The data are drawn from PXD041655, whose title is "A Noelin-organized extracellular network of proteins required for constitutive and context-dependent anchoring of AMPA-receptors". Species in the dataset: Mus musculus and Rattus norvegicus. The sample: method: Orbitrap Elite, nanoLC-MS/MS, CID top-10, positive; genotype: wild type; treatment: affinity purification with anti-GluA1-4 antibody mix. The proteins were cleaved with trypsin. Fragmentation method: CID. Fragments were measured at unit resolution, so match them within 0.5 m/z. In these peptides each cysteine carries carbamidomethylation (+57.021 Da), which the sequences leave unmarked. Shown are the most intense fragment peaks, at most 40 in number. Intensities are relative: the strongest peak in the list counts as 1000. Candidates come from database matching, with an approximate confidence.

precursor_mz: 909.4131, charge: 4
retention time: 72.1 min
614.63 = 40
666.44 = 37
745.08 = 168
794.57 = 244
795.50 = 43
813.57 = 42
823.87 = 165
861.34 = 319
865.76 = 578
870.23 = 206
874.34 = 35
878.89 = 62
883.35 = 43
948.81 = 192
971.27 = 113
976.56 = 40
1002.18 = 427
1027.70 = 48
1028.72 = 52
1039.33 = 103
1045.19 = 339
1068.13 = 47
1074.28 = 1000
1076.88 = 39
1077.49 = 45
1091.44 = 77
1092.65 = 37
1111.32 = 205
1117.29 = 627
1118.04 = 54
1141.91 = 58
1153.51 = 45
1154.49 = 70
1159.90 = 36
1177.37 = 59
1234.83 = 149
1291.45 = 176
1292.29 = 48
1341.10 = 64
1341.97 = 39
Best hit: ASQESECYVIDAEVLTHDVPYHDYFYTINR
Probability correct: 99%
Elemental formula: C162H232N40O54S; Bonds covered: 14 of 29; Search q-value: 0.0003; Measured neutral mass: 3633.623 Da
Peak assignments: 666.44: y5, 745.08: y11(2+), 794.57: y12(2+), 813.57: y6, 823.87: y20(3+), 861.34: y21(3+), 948.81: y23(3+), 971.27: y15(2+), 976.56: y7, 1002.18: y24(3+), 1027.70: y16(2+), 1045.19: y25(3+) or b26(3+), 1074.28: b19(2+), 1091.44: y8, 1117.29: y27(3+), 1177.37: y19(2+), 1234.83: y20(2+), 1291.45: y21(2+)